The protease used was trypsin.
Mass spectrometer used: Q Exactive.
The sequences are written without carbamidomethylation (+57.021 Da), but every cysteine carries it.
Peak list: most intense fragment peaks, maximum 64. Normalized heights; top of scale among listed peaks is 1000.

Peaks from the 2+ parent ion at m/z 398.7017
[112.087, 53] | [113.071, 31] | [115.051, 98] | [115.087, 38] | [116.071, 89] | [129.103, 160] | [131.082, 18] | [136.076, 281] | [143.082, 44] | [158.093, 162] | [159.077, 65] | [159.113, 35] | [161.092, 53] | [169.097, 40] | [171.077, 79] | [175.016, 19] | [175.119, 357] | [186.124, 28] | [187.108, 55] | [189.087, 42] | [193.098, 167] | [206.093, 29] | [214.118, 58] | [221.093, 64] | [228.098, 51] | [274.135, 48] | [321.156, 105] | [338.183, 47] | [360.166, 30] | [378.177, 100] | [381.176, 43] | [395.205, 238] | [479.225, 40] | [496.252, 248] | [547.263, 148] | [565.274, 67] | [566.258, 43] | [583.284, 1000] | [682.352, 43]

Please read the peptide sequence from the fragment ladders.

Neutral precursor mass: 795.389 Da, from m/z 398.7017 at charge 2+.

Reading the y ions from the C-terminus, with water plus a proton (19.018) as the start:
y1 175.119: +156.101 = R
y2 338.183: +163.064 = Y
y3 395.205: +57.022 = G
y4 496.252: +101.047 = T
y5 583.284: +87.032 = S
y6 682.352: +99.068 = V
MH+ - last y ion: 114.04 = a gap consistent with N, or G + G

The b ladder begins at 1.007 (a proton) and is read from the N-terminus:
b(n) 115.051: +114.044 = a gap consistent with N, or G + G
b(n) 214.118: +99.067 = V

Reading, N- to C-terminus: [114.044 Da]VSTGYR (unresolved stretches are given as masses).

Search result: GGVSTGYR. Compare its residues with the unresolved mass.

GG accounts for the 114.044 gap (calc. 114.043).
The peptide's calculated mass is 795.388 Da.

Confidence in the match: near certain
Assignments: 112.087 Imm-R-NH3, 115.051 b2, 131.082 internal TG-CO, 136.076 Imm-Y, 158.093 y1-NH3, 159.077 internal TG, 159.113 internal VS-CO, 161.092 internal ST-CO, 169.097 internal VS-H2O, 171.077 internal ST-H2O, 175.119 y1, 186.124 a3, 187.108 internal VS, 189.087 internal ST, 193.098 internal GY-CO, 214.118 b3, 221.093 internal GY, 321.156 y2-NH3, 338.183 y2, 378.177 y3-NH3, 395.205 y3, 479.225 y4-NH3, 496.252 y4, 565.274 y5-H2O, 566.258 y5-NH3, 583.284 y5, 682.352 y6